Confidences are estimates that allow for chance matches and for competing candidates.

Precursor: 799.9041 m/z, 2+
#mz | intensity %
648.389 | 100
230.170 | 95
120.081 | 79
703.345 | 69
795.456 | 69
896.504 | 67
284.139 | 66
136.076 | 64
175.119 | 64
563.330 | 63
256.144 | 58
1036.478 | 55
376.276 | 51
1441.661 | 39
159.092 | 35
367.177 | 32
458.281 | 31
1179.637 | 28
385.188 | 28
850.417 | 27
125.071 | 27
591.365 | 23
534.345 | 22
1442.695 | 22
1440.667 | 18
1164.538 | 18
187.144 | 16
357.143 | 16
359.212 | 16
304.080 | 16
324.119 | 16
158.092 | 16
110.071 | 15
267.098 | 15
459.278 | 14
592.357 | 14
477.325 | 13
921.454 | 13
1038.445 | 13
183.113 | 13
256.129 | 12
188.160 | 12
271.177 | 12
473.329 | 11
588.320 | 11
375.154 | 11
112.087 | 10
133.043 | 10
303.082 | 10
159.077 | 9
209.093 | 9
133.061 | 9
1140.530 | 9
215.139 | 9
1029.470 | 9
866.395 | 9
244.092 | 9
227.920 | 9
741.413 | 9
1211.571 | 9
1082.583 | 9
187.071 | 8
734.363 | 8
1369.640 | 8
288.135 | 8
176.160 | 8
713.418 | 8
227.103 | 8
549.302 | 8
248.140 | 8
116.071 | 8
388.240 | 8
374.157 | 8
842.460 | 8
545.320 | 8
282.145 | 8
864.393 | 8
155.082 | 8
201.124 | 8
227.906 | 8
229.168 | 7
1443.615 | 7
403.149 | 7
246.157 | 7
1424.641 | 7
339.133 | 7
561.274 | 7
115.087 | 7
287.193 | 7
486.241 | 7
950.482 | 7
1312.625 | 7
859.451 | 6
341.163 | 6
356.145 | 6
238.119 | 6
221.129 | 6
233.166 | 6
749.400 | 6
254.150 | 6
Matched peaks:
175.119: y(1)
563.330: y(4)
749.400: y(6)
1140.530: y(9)
1211.571: y(10)
1312.625: y(11)
287.193: b(1)
388.240: b(2)
459.278: b(3)
588.320: b(4)
703.345: b(5)
850.417: b(6)
921.454: b(7)
1036.478: b(8)
1164.538: b(9)
158.092: y(1)-NH3
271.177: y(2)-NH3
545.320: y(4)-H2O
112.087: immonium R-NH3
120.081: immonium F
230.170: intact tag
Potential peptides:
1) (tmt)-GTAEDFADQFLR (near certain, 99%)
Formula: C68[13C]4H108N17[15N]O23
Explained intensity: 31%
Backbone bonds with an ion: 10 of 11
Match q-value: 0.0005
Species: Homo sapiens
Precursor neutral mass: 1597.794 Da
Cleavage: one end was not made by the enzyme

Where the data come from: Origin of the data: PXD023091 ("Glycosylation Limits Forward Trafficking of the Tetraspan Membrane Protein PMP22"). The sample was taken from Homo sapiens. The study asks how N-glycosylation and ER quality control factors limit plasma membrane trafficking of PMP22 and its Charcot-Marie-Tooth disease variants. Myc-tagged wild type, glycosylation-deficient N41Q and unstable L16P PMP22 were expressed in HEK293 cells and co-immunoprecipitated with anti-myc beads; interacting proteins were quantified by TMT 6-plex against mock (untagged) controls. Sample details: strain: HEK293; material: cell lysate; treatment: anti-myc co-immunoprecipitation (PMP22 bait); extract: anti-myc immunoprecipitate; method: TMT 6-plex, MudPIT LC-MS/MS. Proteins were cut into peptides with trypsin. Fragmentation used: HCD.